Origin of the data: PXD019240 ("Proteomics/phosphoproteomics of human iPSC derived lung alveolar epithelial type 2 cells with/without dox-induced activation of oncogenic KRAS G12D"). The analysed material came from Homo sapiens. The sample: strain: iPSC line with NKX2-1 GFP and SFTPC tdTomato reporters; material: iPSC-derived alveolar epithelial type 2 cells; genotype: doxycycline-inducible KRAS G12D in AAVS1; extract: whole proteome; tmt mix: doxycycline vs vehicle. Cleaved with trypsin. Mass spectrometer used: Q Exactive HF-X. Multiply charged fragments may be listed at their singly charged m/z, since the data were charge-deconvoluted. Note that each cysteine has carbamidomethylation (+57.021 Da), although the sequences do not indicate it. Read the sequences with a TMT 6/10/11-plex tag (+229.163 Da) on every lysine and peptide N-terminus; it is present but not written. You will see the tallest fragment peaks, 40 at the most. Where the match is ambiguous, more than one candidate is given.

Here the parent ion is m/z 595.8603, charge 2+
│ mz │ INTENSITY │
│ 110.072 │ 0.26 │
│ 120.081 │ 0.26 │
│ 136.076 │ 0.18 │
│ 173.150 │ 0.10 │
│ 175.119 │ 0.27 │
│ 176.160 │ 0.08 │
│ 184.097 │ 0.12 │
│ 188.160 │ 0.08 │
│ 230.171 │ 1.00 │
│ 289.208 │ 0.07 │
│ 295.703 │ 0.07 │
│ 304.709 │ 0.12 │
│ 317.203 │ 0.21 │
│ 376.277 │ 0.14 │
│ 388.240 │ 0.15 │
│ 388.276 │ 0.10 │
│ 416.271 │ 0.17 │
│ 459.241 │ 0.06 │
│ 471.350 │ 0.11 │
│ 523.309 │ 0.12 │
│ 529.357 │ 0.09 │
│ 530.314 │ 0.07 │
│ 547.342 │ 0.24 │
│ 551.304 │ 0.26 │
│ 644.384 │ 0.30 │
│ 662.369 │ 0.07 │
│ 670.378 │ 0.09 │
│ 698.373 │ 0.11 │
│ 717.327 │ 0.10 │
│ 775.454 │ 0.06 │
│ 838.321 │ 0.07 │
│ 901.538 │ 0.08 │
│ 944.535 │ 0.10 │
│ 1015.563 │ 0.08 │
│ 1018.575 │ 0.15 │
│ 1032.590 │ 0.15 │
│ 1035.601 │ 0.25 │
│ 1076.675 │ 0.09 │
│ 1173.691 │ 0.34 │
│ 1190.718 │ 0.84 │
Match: SVLDGKN
Certainty: strong
Modified residues: only the fixed ones | Precursor error: -1.0 ppm | Bond coverage: 4 of 6 | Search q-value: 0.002 | Source protein: Inactive N-acetylated-alpha-linked acidic dipeptidase-like protein 2 (NAALADL2, Q58DX5) | Protein positions: 789-795 | Neutral mass: 1189.706 Da | Stretches of unproven order: G5-N7
Annotated peaks: 547.342 (y3), 662.369 (y4), 775.454 (y5), 317.203 (b1), 416.271 (b2), 529.357 (b3), 644.384 (b4), 530.314 (y3-NH3), 289.208 (a1), 388.276 (a2), 1190.718 (precursor), 230.171 (whole tag)